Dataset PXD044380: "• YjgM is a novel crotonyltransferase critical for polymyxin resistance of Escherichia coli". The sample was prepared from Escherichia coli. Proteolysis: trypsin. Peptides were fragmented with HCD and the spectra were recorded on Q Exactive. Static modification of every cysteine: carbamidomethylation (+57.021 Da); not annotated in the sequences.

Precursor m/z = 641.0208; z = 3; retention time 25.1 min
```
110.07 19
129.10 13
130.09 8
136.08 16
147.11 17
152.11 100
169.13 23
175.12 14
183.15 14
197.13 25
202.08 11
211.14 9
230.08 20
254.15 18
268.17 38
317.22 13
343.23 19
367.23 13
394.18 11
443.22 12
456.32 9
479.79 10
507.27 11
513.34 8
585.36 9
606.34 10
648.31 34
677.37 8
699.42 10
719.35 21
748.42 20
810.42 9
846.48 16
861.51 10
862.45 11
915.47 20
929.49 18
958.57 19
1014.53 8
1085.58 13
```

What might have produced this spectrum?
* AQGHIVAGQTPLYEIK[Crotonyl]K (99%)

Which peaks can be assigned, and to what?
mz,ion
147.11,y1 +K
343.23,y2 +K[Crotonyl]
456.32,y3 +I
585.36,y4 +E
748.42,y5 +Y
861.51,y6 +L
958.57,y7 +P
479.79,y7²⁺
394.18,b4
507.27,b5 +I
606.34,b6 +V
677.37,b7 +A
862.45,b9 +GQ
129.10,y1-H2O
130.09,y1-NH3
110.07,Imm-H
136.08,Imm-Y

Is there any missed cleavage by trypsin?
No missed cleavages.

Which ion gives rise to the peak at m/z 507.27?
The ion at m/z 507.27 is b5, corresponding to the first 5 residues (AQGHI), charge 1+.

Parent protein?
PTS system N-acetylglucosamine-specific EIICBA component (nagE, P09323), residues 632 to 648.

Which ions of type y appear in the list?
y1, y2, y3, y4, y5, y6 and y7.